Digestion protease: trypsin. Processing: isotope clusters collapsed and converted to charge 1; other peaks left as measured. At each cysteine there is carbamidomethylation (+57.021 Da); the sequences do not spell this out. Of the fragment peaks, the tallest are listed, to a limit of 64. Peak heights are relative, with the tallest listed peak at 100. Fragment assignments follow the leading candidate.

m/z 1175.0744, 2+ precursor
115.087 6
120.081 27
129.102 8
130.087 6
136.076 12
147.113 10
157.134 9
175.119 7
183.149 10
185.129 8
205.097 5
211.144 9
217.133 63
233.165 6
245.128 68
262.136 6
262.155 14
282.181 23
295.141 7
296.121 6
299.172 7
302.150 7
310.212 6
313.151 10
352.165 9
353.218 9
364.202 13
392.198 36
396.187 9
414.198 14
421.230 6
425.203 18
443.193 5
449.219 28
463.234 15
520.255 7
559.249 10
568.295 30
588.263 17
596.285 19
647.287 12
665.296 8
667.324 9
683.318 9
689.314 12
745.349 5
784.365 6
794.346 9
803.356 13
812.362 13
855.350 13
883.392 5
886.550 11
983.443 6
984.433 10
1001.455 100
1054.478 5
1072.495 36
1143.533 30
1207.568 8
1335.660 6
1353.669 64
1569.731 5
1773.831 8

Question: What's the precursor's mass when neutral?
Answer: 2348.134 Da, calculated as (m/z − 1.00728) × 2.

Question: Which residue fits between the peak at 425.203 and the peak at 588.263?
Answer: They sit 163.060 apart, and that matches tyrosine (Y) (residue mass 163.063).

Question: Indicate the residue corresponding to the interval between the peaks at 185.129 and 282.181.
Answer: gap=97.052; residue=proline (P); residue mass=97.053

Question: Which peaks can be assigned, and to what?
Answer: 147.113 (y1 +K) | 262.136 (y2 +D) | 425.203 (y3 +Y) | 588.263 (y4 +Y) | 689.314 (y5 +T) | 803.356 (y6 +N) | 1001.455 (y8 +PT) | 1072.495 (y9 +A) | 1143.533 (y10 +A) | 1353.669 (y12 +PI) | 1569.731 (y14 +SE) | 1773.831 (y16 +GF) | 185.129 (b2 +AL) | 282.181 (b3 +P) | 129.102 (y1-H2O) | 130.087 (y1-NH3) | 983.443 (y8-H2O) | 984.433 (y8-NH3) | 1054.478 (y9-H2O) | 1335.660 (y12-H2O) | 157.134 (a2) | 183.149 (int(LP-CO)) | 205.097 (int(FG)) | 211.144 (int(LP)) | 217.133 (int(PF-CO)) | 245.128 (int(PF)) | 295.141 (int(PTN-H2O)) | 313.151 (int(PTN)) | 352.165 (int(FFG)) | 353.218 (int(PIAA)) | 392.198 (int(PFF)) | 414.198 (int(PTNT)) | 449.219 (int(PFFG)) | 596.285 (int(PFFGF)) | 683.318 (int(PFFGFS)) | 120.081 (F immonium) | 136.076 (Y immonium)

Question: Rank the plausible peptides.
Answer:
1. ALPFFGFSEPIAAPTNTYYDK (prob. 0.99)

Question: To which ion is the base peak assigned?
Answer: m/z 1001.455 is y8: the last 8 residues (PTNTYYDK), charge 1+.